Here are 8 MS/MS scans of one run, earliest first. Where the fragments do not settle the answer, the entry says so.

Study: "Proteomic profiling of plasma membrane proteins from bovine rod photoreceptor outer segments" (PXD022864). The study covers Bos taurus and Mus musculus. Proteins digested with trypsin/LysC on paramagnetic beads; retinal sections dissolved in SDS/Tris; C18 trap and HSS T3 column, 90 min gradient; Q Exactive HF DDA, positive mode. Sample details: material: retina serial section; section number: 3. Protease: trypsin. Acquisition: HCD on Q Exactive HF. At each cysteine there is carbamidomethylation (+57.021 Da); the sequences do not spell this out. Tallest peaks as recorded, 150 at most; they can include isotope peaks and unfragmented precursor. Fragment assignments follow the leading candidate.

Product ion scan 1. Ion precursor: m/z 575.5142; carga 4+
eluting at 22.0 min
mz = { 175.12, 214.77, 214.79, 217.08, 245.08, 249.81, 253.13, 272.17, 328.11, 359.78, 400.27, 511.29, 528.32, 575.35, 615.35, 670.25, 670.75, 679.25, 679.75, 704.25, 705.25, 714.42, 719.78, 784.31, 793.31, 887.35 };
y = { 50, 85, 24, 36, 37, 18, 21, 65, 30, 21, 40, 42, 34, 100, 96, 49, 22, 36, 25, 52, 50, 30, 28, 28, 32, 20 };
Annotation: 175.12 (y1), 217.08 (ED-CO internal), 245.08 (ED internal), 272.17 (y2), 400.27 (y3), 511.29 (y4-NH3), 528.32 (y4), 615.35 (y5), 670.25 (b11-H2O++), 679.25 (b11++), 679.75 (b11++ M+1), 714.42 (y6), 719.78 (b12-H2O++), 784.31 (b13-H2O++), 793.31 (b13++)
Potential peptides:
  EETGRCEDHQDVEVSQKPR | 0.90

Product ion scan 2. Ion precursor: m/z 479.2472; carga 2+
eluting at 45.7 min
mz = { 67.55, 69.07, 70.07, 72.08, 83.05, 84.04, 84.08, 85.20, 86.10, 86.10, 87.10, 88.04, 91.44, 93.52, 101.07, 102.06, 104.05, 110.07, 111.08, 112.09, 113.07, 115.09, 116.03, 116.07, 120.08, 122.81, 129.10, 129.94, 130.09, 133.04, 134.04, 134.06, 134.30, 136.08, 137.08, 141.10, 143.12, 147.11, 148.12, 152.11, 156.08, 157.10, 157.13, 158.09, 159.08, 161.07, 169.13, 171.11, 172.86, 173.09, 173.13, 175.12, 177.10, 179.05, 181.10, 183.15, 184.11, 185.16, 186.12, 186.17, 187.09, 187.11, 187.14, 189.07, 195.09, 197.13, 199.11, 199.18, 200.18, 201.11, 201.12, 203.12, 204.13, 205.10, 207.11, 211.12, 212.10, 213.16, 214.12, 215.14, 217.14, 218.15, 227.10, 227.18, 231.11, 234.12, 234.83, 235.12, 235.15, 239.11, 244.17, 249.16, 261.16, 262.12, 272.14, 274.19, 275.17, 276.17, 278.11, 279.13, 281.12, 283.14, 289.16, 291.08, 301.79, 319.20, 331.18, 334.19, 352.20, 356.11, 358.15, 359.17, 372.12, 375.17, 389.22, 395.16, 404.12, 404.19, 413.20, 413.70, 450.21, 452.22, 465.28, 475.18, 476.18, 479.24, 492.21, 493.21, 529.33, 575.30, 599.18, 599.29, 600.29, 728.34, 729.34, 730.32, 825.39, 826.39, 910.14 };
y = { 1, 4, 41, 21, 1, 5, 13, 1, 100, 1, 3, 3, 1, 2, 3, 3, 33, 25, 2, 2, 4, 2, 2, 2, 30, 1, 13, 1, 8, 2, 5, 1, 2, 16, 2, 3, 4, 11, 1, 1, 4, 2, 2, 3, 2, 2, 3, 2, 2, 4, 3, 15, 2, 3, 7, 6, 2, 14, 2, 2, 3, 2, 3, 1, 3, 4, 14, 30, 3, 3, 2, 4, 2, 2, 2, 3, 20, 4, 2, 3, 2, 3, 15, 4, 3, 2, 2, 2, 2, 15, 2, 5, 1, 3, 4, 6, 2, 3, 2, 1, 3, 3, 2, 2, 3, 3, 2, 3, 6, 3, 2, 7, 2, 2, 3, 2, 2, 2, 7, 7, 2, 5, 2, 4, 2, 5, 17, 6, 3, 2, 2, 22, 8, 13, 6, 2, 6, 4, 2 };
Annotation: -
Potential peptides: not identified

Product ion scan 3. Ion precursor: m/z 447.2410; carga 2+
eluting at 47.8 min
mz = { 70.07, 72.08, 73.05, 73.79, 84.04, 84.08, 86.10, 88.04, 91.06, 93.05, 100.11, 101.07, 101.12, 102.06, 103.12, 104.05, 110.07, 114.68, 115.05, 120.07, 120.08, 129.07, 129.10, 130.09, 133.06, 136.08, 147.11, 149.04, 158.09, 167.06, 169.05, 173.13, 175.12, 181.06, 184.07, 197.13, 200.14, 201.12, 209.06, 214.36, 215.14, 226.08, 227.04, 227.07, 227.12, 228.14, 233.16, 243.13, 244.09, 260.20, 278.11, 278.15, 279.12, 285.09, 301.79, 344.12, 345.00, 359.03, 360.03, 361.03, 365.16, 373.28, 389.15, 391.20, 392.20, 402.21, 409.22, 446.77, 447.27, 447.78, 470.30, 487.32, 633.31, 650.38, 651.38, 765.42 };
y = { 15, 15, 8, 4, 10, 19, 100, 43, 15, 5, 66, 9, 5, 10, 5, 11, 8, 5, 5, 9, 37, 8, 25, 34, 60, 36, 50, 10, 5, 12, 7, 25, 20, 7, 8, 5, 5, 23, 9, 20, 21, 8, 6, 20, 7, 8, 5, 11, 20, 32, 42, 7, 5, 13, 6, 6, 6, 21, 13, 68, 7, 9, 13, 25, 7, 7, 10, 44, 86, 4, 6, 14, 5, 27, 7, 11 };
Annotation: 84.04 (imm Q-NH3), 84.08 (imm K-NH3), 86.10 (imm L/I), 88.04 (a1), 101.07 (imm Q), 129.10 (y1-H2O), 130.09 (y1-NH3), 136.08 (imm Y), 147.11 (y1), 226.08 (b2-H2O), 227.07 (b2-NH3), 244.09 (b2), 260.20 (y2), 373.28 (y3), 389.15 (b3-H2O), 391.20 (YNL internal), 392.20 (YNL internal M+1), 470.30 (y4-NH3), 487.32 (y4)
Potential peptides:
  DQYNLLK | 0.90

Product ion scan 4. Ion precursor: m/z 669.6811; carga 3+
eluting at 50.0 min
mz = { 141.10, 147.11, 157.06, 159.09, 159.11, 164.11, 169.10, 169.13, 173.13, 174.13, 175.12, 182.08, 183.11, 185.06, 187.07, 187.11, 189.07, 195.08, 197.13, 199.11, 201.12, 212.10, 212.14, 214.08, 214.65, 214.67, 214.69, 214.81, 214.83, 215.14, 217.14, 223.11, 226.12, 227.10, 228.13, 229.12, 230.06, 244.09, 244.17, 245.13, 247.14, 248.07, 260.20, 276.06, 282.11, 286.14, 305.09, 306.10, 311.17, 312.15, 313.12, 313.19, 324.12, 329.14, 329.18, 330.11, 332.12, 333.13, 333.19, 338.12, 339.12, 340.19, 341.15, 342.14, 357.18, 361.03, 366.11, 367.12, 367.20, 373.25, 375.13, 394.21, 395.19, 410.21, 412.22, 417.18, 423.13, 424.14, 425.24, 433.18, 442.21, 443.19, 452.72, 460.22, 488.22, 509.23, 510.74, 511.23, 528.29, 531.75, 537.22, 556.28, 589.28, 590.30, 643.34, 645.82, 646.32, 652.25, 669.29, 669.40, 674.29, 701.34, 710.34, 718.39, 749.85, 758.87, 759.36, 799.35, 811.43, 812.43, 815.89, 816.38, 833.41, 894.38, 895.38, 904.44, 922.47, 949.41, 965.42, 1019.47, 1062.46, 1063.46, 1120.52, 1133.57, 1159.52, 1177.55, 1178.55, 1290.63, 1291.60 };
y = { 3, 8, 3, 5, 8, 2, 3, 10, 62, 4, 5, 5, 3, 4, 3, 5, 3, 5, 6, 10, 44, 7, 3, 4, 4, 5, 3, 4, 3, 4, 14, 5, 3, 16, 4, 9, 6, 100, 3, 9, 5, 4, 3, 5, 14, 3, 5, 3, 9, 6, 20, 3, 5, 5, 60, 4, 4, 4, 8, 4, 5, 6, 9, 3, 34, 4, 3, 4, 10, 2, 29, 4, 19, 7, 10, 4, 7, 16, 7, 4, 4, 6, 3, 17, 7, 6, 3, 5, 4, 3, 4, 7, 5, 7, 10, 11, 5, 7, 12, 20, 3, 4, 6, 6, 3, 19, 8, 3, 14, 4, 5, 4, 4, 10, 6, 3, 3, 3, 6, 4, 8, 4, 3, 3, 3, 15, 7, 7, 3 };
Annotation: -
Potential peptides: unknown

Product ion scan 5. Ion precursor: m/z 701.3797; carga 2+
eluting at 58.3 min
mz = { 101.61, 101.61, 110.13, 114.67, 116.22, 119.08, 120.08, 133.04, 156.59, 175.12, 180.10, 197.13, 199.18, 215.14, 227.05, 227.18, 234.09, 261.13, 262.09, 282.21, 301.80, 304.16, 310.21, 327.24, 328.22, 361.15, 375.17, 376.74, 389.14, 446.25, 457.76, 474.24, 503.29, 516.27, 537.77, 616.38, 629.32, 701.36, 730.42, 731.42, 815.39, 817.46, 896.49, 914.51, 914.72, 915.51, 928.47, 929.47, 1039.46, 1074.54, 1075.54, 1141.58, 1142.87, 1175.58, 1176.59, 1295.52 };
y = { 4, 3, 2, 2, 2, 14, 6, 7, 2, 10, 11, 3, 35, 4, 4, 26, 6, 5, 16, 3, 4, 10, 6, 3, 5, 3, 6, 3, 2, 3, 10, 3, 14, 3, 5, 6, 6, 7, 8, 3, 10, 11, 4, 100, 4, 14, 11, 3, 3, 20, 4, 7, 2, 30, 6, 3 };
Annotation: 133.04 (imm C(cam)), 175.12 (y1), 197.13 (b2-H2O), 215.14 (b2), 310.21 (b3-H2O), 328.22 (b3), 361.15 (LCS internal), 457.76 (y8++), 474.24 (LLCS internal), 537.77 (y9++), 896.49 (y8-H2O), 914.51 (y8), 915.51 (y8 M+1), 1074.54 (y9), 1075.54 (y9 M+1)
Potential peptides:
  TLLCSEAVQKPR | 0.60

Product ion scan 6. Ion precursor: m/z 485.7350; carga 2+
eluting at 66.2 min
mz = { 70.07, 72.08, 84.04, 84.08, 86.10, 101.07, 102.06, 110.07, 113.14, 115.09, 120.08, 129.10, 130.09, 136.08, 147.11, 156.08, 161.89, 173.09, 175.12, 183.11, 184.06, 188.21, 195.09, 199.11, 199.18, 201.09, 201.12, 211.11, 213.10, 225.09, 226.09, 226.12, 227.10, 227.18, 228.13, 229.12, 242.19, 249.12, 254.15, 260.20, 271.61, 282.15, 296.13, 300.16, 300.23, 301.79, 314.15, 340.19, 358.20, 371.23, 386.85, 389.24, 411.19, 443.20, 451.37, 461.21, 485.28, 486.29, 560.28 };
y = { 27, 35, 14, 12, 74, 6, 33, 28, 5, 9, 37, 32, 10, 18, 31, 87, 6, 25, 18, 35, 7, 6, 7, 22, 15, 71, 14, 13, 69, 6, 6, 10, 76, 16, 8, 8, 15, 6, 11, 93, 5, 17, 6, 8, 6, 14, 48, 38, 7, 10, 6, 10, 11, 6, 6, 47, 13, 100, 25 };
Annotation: -
Potential peptides: no reliable match

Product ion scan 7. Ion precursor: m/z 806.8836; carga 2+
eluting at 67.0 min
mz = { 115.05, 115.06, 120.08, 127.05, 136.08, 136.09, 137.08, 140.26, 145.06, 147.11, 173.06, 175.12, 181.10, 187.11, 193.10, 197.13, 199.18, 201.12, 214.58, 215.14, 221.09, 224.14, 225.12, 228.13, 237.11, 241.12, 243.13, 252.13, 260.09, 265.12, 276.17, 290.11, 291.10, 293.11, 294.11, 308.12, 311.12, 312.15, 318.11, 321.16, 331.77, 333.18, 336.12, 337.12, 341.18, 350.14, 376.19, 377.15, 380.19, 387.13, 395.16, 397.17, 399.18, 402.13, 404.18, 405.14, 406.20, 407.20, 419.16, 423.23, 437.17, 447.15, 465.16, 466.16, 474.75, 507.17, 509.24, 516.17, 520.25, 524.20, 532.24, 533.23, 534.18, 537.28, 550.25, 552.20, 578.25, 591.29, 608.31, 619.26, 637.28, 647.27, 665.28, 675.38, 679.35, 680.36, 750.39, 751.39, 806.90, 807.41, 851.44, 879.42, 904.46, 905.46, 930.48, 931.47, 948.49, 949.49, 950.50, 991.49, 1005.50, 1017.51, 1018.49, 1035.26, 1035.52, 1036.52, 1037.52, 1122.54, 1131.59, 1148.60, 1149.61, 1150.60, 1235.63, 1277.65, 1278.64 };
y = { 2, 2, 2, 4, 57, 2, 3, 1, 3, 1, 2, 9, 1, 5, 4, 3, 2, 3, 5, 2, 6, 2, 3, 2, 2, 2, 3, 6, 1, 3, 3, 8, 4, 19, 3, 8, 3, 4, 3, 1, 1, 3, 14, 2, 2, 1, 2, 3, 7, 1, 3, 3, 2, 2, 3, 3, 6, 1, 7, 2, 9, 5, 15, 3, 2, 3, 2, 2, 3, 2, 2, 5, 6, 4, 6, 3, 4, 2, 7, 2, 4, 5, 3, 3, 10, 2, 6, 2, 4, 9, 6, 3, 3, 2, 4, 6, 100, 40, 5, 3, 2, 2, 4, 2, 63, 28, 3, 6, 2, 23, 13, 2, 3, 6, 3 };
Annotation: -
Potential peptides: unidentified

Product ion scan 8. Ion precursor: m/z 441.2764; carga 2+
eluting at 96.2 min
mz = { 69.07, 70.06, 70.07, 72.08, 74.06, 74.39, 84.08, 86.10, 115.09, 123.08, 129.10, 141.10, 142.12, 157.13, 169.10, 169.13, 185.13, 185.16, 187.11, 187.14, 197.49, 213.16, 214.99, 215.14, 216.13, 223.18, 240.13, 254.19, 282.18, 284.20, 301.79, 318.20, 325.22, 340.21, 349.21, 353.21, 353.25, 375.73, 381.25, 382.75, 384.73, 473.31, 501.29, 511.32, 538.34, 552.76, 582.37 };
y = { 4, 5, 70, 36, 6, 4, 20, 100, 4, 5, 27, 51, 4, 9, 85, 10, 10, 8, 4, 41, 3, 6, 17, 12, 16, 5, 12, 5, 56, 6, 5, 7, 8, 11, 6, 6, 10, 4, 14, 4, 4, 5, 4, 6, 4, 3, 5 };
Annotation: -
Potential peptides: no reliable match